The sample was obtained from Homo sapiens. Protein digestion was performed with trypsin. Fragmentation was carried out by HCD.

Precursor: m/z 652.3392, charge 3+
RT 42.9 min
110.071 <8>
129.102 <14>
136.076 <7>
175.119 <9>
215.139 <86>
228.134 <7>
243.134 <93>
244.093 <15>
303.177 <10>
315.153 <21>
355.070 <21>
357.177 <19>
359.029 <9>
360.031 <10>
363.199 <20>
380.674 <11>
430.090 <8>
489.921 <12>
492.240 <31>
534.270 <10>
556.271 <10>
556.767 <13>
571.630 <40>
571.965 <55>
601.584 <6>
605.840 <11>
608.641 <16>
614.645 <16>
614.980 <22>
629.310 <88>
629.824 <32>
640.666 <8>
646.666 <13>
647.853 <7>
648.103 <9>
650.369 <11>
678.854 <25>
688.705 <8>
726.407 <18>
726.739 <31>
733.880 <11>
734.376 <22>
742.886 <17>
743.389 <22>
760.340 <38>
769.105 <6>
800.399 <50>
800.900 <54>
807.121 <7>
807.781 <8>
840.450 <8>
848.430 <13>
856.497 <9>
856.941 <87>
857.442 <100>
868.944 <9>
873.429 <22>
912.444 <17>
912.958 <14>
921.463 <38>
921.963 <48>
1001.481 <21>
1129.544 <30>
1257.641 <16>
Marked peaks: 110.07 -> immonium H; 175.12 -> y1; 215.14 -> a2; 228.13 -> int. QV; 243.13 -> b2; 244.09 -> int. DQ; 315.15 -> y5(2+); 357.18 -> int. LDQ; 363.20 -> y3; 380.67 -> y6(2+); 492.24 -> y4; 556.27 -> y9-H2O(2+); 556.77 -> y9-NH3(2+); 571.63 -> y14(3+); 571.97 -> y14(3+) 13C; 614.65 -> y15(3+); 614.98 -> y15(3+) 13C; 646.67 -> p-NH3(3+); 678.85 -> y11(2+); 733.88 -> y12-H2O(2+); 734.38 -> y12-NH3(2+); 742.89 -> y12(2+); 743.39 -> y12(2+) 13C; 760.34 -> y6; 800.40 -> y13(2+); 800.90 -> y13(2+) 13C; 848.43 -> y14-NH3(2+); 856.94 -> y14(2+); 857.44 -> y14(2+) 13C; 873.43 -> y7; 912.96 -> y15-NH3(2+); 921.46 -> y15(2+); 921.96 -> y15(2+) 13C; 1001.48 -> y8; 1129.54 -> y9; 1257.64 -> y10
Hits: {"IELDQVKQQLMHETSR": "near certain"}
Modifications: none; Molecular formula: C82H139N25O28S; Error: +0.8 ppm; Intensity explained: 73%; Organism: Homo sapiens; Order taken from the database: T14-S15